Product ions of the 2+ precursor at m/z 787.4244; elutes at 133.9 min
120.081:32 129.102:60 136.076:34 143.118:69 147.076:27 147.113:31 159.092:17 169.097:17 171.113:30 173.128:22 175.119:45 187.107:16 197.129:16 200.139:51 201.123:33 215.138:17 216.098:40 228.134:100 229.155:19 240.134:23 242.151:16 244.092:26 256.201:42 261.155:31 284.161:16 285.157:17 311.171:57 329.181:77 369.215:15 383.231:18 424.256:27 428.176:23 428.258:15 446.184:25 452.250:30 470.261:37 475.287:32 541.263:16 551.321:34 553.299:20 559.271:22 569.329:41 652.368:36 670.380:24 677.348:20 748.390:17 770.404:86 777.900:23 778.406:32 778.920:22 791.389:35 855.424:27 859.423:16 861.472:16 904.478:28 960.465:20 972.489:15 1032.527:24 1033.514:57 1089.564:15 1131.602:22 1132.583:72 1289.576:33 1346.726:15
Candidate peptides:
1) LNTIVELNSN(deam)TINK	95%
Mods: deamidation on N10; Theoretical neutral mass: 1572.8359 Da; Precursor mass error: -1.1 ppm; Share of listed intensity explained: 38%; Backbone bonds with an ion: 10 of 13; Precursor neutral mass: 1572.834 Da; Residues the ladder does not order: L1-N2, S9-N10, T11-I12
Fragment assignments:
228.13: b2
329.18: b3
1132.58: y10
129.10: y1-H2O
311.17: b3-H2O
1033.51: y9
200.14: a2
652.37: b6-H2O
791.39: y7
475.29: y4
147.11: y1
261.16: y2
904.48: y8
424.26: b4-H2O
670.38: b6
677.35: y6
1346.73: y12

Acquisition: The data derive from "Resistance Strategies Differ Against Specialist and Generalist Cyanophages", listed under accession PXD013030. Sample conditions: organism: Synechococcus; treatment: cyanophage infection. Proteins were cut into peptides with trypsin. Fragmentation by HCD; spectra measured on Q Exactive.